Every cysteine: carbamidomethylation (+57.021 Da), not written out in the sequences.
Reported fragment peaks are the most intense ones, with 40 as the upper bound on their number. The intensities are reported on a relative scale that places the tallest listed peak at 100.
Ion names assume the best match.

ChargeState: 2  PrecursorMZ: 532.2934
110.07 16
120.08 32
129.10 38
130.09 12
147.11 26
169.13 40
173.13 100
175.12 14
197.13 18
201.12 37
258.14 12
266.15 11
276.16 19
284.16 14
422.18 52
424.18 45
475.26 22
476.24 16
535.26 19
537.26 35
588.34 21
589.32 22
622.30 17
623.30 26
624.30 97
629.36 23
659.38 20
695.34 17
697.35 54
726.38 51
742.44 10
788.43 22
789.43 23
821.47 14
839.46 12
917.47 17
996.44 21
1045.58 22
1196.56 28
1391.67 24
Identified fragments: 147.11 (y1) | 276.16 (y2) | 476.24 (y4) | 589.32 (y5) | 726.38 (y6) | 839.46 (y7) | 475.26 (b4) | 588.34 (b5) | 659.38 (b6) | 788.43 (b7) | 917.47 (b8) | 129.10 (y1-H2O) | 130.09 (y1-NH3) | 258.14 (y2-H2O) | 197.13 (a2) | 110.07 (immonium H)
Top candidate: [-17.0265]-QLLHLAEEK
Confidence: very high
Close rivals: none in contention
Mods: cyclisation to pyroglutamate on the N-terminus
Theoretical neutral mass: 1062.5710 Da
Explained intensity: 31%
Bond coverage: 7 of 8
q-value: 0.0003
Source protein: Vigilin (HDLBP, Q00341)
Location: 715-723
Stretches of unproven order: Q1-L2

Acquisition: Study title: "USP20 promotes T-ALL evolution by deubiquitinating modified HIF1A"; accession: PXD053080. This sample is of Homo sapiens origin. Sample conditions: material: cell lysate immunoprecipitate; genotype: USP20-Flag overexpression; treatment: control IgG pull-down. For digestion, trypsin was used. MS instrument: Orbitrap Exploris 480. Fragment peaks have been charge-reduced to 1+ wherever their charge could be determined.